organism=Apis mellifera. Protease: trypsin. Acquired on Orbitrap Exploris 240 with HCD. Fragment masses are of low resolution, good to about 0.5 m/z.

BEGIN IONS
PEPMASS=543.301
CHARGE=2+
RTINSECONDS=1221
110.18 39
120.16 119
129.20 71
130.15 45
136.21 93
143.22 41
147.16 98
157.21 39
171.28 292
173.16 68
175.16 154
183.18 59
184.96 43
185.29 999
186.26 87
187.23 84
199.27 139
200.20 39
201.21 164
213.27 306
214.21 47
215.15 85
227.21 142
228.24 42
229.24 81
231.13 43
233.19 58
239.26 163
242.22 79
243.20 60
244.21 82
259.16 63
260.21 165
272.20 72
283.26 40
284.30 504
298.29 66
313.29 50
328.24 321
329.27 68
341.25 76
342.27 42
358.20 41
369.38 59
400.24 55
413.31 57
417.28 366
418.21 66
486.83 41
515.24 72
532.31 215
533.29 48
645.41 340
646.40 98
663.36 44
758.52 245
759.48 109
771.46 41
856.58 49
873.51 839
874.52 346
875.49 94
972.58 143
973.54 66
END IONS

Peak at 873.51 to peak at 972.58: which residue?
The distance between the peaks is 99.07, which fits the residue mass of valine (V), 99.07.

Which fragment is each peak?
{"175.16": "y1", "417.28": "y3", "532.31": "y4", "645.41": "y5", "758.52": "y6", "873.51": "y7", "972.58": "y8", "486.83": "y8^2+", "213.27": "b2", "328.24": "b3", "157.21": "y1-H2O", "272.20": "y2-NH3", "400.24": "y3-NH3", "515.24": "y4-NH3", "185.29": "a2", "413.31": "a4", "418.21": "y3 M+1", "533.29": "y4 M+1", "646.40": "y5 M+1", "759.48": "y6 M+1", "874.52": "y7 M+1", "973.54": "y8 M+1"}

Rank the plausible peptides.
IVDIIDQNR
Estimated confidence: very strong, 99%

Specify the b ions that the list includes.
b2 and b3.

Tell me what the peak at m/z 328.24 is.
m/z 328.24 is labelled b3, which refers to the first 3 residues (IVD), charge 1+.